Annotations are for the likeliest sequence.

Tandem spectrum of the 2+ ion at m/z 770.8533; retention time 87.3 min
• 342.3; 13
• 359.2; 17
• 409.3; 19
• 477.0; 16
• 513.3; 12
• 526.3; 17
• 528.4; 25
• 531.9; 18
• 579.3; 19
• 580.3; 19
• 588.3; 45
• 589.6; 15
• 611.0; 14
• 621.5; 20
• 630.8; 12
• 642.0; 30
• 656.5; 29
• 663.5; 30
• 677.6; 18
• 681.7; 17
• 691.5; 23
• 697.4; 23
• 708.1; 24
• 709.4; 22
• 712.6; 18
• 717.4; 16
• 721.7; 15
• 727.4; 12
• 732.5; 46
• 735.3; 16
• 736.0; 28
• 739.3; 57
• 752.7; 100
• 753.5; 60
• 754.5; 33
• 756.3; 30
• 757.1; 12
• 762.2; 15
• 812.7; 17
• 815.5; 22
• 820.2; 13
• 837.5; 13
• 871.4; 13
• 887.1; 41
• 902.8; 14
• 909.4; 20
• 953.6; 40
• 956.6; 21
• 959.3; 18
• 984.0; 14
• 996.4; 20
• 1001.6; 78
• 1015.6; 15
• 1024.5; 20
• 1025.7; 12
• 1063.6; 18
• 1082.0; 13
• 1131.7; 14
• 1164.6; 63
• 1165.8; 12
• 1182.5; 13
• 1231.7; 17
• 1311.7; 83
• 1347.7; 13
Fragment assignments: nothing assigned
Possible sequences: no peptide assigned
Measured neutral mass: 1539.692 Da

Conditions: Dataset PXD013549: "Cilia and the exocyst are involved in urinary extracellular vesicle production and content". Species: Canis lupus familiaris. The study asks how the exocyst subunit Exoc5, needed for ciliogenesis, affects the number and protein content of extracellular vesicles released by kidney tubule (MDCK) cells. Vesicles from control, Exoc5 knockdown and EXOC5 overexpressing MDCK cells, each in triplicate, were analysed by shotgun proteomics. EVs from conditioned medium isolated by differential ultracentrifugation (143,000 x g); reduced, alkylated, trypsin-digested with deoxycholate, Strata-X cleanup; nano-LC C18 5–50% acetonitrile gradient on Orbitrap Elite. The sample: strain: MDCK; material: extracellular vesicles from conditioned medium; medium: MEM with 5% exosome-depleted FBS; extract: ultracentrifugation pellet, tryptic digest. The proteins had been digested by trypsin. The peptides were measured on LTQ Orbitrap Elite. Expect fragment mass errors of up to 0.5 m/z.